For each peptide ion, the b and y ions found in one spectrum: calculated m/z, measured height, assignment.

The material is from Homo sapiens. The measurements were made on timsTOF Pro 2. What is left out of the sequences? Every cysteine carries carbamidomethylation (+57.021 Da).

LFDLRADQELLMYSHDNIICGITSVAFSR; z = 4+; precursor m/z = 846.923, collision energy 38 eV
<peaks>
376.1867[19] [b3]
409.2194[37] [y3]
480.2509[31] [b8^2+]
480.2565[91] [y4]
489.2708[10] [b4]
544.7722[26] [b9^2+]
549.2740[28] [y10^2+]
579.3250[38] [y5]
601.3142[47] [b10^2+]
657.8563[20] [b11^2+]
666.3569[53] [y6]
723.3765[5] [b12^2+]
767.4046[82] [y7]
831.4359[5] [b7]
880.4887[22] [y8]
888.9385[10] [y16^2+]
937.5101[37] [y9]
974.4671[23] [b16^2+]
1031.4885[85] [b17^2+]
1088.0306[100] [b18^2+]
1088.5371[16] [b9]
1097.5408[30] [y10]
1144.5726[49] [b19^2+]
1201.6212[22] [b10]
1213.5958[11] [y21^2+]
1224.5880[26] [b20^2+]
1253.0986[44] [b21^2+]
1309.6407[38] [b22^2+]
1445.7457[12] [b12]
1695.8411[5] [b14]
</peaks>

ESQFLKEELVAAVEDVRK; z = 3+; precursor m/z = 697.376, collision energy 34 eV
<peaks>
217.0819[35] [b2]
303.2139[22] [y2]
373.2138[48] [y6^2+]
402.2823[60] [y3]
408.7323[36] [y7^2+]
444.2509[28] [y8^2+]
492.2089[41] [b4]
493.7851[31] [y9^2+]
496.2402[13] [b8^2+]
517.3093[36] [y4]
552.7822[26] [b9^2+]
602.3164[14] [b10^2+]
605.2930[18] [b5]
637.8350[28] [b11^2+]
646.3519[100] [y5]
733.3879[6] [b6]
743.4172[17] [y13^2+]
745.4203[47] [y6]
787.4091[7] [b14^2+]
799.9592[20] [y14^2+]
816.4574[34] [y7]
887.4945[26] [y8]
937.5227[6] [y16^2+]
972.5073[34] [b17^2+]
986.5629[6] [y9]
991.4731[6] [b8]
1104.5571[7] [b9]
1203.6256[6] [b10]
1274.6627[26] [b11]
1345.6998[12] [b12]
1357.7322[14] [y12]
</peaks>

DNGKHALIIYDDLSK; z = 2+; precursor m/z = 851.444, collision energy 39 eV
<peaks>
234.1448[40] [y2]
347.2289[64] [y3]
415.1936[12] [b4]
462.2558[84] [y4]
552.2525[48] [b5]
577.2828[12] [y5]
623.2896[100] [b6]
736.3737[25] [b7]
740.3461[64] [y6]
849.4577[62] [b8]
853.4302[37] [y7]
962.5418[38] [b9]
966.5142[40] [y8]
1079.5983[15] [y9]
1125.6051[52] [b10]
1150.6354[98] [y10]
1240.6321[25] [b11]
1287.6943[74] [y11]
1355.6591[32] [b12]
1555.7751[30] [b14]
</peaks>

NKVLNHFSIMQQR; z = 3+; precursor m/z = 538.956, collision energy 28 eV
<peaks>
431.2361[100] [y3]
455.2976[12] [b4]
523.7637[26] [y8^2+]
686.8613[72] [y11^2+]
762.3927[87] [y6]
909.4611[35] [y7]
1046.5200[27] [y8]
</peaks>

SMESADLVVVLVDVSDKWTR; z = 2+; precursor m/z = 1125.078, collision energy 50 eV
<peaks>
348.1224[15] [b3]
462.2459[35] [y3]
590.3409[54] [y4]
621.2184[58] [b6]
792.3999[100] [y6]
833.3710[35] [b8]
891.4683[38] [y7]
932.4393[17] [b9]
1006.4952[18] [y8]
1031.5078[40] [b10]
1105.5636[31] [y9]
1144.5918[32] [b11]
1218.6477[55] [y10]
1317.7162[32] [y11]
1416.7845[37] [y12]
1515.8529[15] [y13]
</peaks>

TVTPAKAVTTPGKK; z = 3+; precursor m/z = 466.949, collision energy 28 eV
<peaks>
302.1711[50] [b3]
332.2292[22] [y3]
429.2820[100] [y4]
465.2926[58] [y9^2+]
470.2609[63] [b5]
500.8111[76] [y10^2+]
530.3297[10] [y5]
549.3375[21] [y11^2+]
598.3559[45] [b6]
599.8613[78] [y12^2+]
631.3774[40] [y6]
669.3930[24] [b7]
730.4457[44] [y7]
801.4829[21] [y8]
929.5778[28] [y9]
1000.6149[37] [y10]
1097.6677[12] [y11]
</peaks>

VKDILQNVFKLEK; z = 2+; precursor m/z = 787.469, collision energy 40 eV
<peaks>
276.1554[39] [y2]
343.1976[29] [b3]
389.2395[26] [y3]
456.2816[11] [b4]
517.3344[58] [y4]
569.3657[47] [b5]
664.4028[100] [y5]
697.4243[49] [b6]
763.4713[12] [y6]
877.5142[22] [y7]
910.5356[12] [b8]
1005.5728[11] [y8]
1057.6040[61] [b9]
1118.6569[54] [y9]
1185.6990[11] [b10]
1231.7408[61] [y10]
1298.7831[12] [b11]
1346.7678[45] [y11]
</peaks>

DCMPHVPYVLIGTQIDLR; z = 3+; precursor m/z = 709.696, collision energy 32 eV
<peaks>
276.0649[56] [b2]
288.2030[40] [y2]
403.2299[75] [y3]
458.2665[38] [y8^2+]
514.8086[29] [y9^2+]
516.3140[29] [y4]
550.2386[62] [b9^2+]
606.7806[56] [b10^2+]
641.2170[32] [b5]
644.3726[29] [y5]
663.3227[65] [b11^2+]
740.2855[50] [b6]
745.4203[27] [y6]
802.4418[84] [y7]
806.3865[35] [b14^2+]
915.5258[25] [y8]
1000.4016[12] [b8]
1028.6099[14] [y9]
1099.4700[85] [b9]
1127.6783[32] [y10]
1212.5540[100] [b10]
</peaks>

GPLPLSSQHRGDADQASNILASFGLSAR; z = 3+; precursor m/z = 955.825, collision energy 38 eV
<peaks>
333.1881[31] [y3]
446.2722[13] [y4]
503.2936[14] [y5]
565.3344[38] [b6]
650.3621[18] [y6]
716.3524[35] [b14^2+]
808.4312[61] [y8]
917.4839[43] [b9]
921.5153[29] [y9]
972.9797[100] [b19^2+]
1029.5217[27] [b20^2+]
1034.5994[13] [y10]
1065.0403[83] [b21^2+]
1107.5542[48] [y21^2+]
1148.6422[17] [y11]
1210.6013[69] [b24^2+]
1235.6743[36] [y12]
1251.1282[69] [y24^2+]
1299.6545[32] [y25^2+]
1306.7114[32] [y13]
1356.1967[30] [y26^2+]
</peaks>

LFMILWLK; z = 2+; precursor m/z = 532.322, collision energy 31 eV
<peaks>
260.1969[94] [y2]
261.1598[39] [b2]
392.2002[82] [b3]
446.2762[55] [y3]
505.2843[41] [b4]
559.3602[100] [y4]
618.3683[15] [b5]
672.4443[71] [y5]
803.4848[35] [y6]
804.4477[86] [b6]
950.5532[73] [y7]
</peaks>

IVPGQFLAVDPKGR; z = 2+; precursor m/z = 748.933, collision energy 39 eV
<peaks>
457.2881[100] [y4]
572.3151[40] [y5]
671.3835[53] [y6]
742.4206[20] [y7]
855.5047[48] [y8]
1002.5731[22] [y9]
1040.5775[38] [b10]
1284.7059[11] [y12]
1322.7467[21] [b13]
</peaks>

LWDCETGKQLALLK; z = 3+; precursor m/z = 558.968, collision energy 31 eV
<peaks>
260.1969[94] [y2]
373.2809[71] [y3]
407.2815[80] [y7^2+]
415.1976[62] [b3]
559.7504[100] [b9^2+]
630.8527[65] [y11^2+]
685.4607[40] [y6]
688.3661[68] [y12^2+]
870.5771[74] [y8]
971.6248[31] [y9]
1100.6674[15] [y10]
1375.7250[17] [y12]
</peaks>

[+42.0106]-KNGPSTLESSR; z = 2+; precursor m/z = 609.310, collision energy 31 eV
<peaks>
262.1510[76] [y2]
349.1830[100] [y3]
478.2256[18] [y4]
591.3097[16] [y5]
627.3097[45] [b6]
740.3937[71] [b7]
933.4636[74] [y9]
956.4683[82] [b9]
</peaks>